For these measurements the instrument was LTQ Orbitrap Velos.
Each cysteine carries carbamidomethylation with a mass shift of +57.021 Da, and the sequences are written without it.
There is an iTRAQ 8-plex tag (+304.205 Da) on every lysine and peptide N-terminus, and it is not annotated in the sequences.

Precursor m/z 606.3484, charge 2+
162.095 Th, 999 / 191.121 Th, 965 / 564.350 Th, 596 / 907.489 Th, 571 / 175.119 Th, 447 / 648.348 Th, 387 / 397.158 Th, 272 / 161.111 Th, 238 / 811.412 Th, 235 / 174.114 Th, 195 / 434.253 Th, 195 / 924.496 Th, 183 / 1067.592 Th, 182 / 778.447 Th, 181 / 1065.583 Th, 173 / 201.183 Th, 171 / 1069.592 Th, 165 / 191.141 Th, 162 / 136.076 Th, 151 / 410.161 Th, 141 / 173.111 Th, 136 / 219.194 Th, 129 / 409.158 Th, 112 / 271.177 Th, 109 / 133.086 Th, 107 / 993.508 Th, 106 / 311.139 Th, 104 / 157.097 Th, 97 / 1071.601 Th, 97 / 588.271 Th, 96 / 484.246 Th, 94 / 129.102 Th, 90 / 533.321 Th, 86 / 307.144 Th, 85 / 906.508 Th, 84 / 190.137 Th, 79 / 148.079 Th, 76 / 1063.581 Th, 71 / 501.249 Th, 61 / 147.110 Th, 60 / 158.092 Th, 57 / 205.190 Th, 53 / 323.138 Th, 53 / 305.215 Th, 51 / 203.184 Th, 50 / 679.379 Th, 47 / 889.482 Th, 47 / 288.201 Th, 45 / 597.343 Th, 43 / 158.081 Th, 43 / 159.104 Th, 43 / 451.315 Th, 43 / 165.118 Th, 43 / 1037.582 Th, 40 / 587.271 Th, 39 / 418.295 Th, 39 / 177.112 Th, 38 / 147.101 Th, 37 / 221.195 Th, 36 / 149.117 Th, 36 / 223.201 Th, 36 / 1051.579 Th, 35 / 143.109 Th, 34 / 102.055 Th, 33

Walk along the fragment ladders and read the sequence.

The precursor's neutral mass is 1210.682 Da, given m/z 606.3484 and charge 2+.

We read the y series from the C-terminus, starting from water plus a proton (19.018):
y1 175.119: +156.101 = R
y2 288.201: +113.082 = L/I
y4 564.350: +276.149 = a gap that may be L/I + Y (this step gives no order)
y5 679.379: +115.029 = D
Intact peptide (MH+) less the final y ion: 532.31 = a gap that may be D + L/I, or E + V, or M + P, or N + N, after taking off the terminal +304.21 (this step gives no order)

b series (read from the N-terminus; start 1.007, a proton):
b1 418.295: +417.288 = L/I with the terminal +304.21
b2 533.321: +115.026 = D
b3 648.348: +115.027 = D
b4 811.412: +163.064 = Y
b5 924.496: +113.084 = L/I
b6 1037.582: +113.086 = L/I
Step from the last b ion to MH+ less water: 156.10 = R

For the matched peptide, LDDYLIR, the calculated mass is 1210.686 Da. The ladders do not distinguish L from I.

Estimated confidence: near certain, 99%
Fragment assignments: 136.076: imm. Y, 158.092: y1-NH3, 175.119: y1, 271.177: y2-NH3, 288.201: y2, 305.215: intact tag, 418.295: b1, 533.321: b2, 564.350: y4, 597.343: precursor-H2O^2+, 648.348: b3, 679.379: y5, 811.412: b4, 924.496: b5, 1037.582: b6